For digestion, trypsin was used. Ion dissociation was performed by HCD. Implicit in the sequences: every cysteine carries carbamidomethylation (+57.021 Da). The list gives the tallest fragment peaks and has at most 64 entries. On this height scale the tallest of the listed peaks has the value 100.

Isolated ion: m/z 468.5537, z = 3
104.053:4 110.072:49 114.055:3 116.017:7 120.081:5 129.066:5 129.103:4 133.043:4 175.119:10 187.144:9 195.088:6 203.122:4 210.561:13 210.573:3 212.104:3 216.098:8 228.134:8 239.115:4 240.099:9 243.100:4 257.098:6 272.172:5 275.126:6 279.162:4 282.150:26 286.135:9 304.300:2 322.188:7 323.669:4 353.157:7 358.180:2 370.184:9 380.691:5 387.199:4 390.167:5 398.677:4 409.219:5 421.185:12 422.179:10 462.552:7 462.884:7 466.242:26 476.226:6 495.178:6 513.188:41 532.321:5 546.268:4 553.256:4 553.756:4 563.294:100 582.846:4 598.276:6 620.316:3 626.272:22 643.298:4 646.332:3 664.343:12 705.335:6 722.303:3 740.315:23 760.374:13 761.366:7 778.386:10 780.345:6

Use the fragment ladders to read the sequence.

For the precursor at m/z 468.5537 in charge state 3+, the neutral mass is 1402.639 Da.

y ladder as read from the C-terminus, with water plus a proton (19.018) as the base:
y1 175.119: +156.101 = R
y2 322.188: +147.069 = F
y3 409.219: +87.031 = S
y4 466.242: +57.023 = G
y5 563.294: +97.052 = P
y6 664.343: +101.049 = T
y7 778.386: +114.043 = N
From the last y ion to the whole peptide (MH+): 625.26 = a gap of unknown composition

b ladder, read from the N-terminal end, beginning with a proton (1.007):
b2 195.088: +194.081 = a gap consistent with G + H
b4 353.157: +158.069 = a gap consistent with A + S, or G + T
b5 513.188: +160.031 = C(+57.02)
b6 626.272: +113.084 = L/I
b7 740.315: +114.043 = N

Reading, N- to C-terminus: <194.081><158.069>CLNTPGSFR (unresolved stretches are given as masses). Read L as L or I.

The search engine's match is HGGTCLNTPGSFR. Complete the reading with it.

HG weighs 194.080, for the gap of 194.081.
GT weighs 158.069, for the gap of 158.069.
Its calculated mass is 1402.641 Da, and the precursor gives 1402.639.

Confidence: 99%
Fragment ions:
y1	175.119
y2	322.188
y3	409.219
y4	466.242
y5	563.294
y5++	282.150
y6	664.343
y7	778.386
b2	195.088
b4	353.157
b5	513.188
b5++	257.098
b6	626.272
b7	740.315
b8++	421.185
y5-NH3	546.268
y6-H2O	646.332
y6-H2O++	323.669
y7-H2O	760.374
y7-H2O++	380.691
b5-H2O	495.178
b7-H2O	722.303
a6	598.276
parent-H2O+++	462.552
parent-NH3+++	462.884
int NT	216.098
int LN	228.134
immonium H	110.072
immonium F	120.081
immonium C(cam)	133.043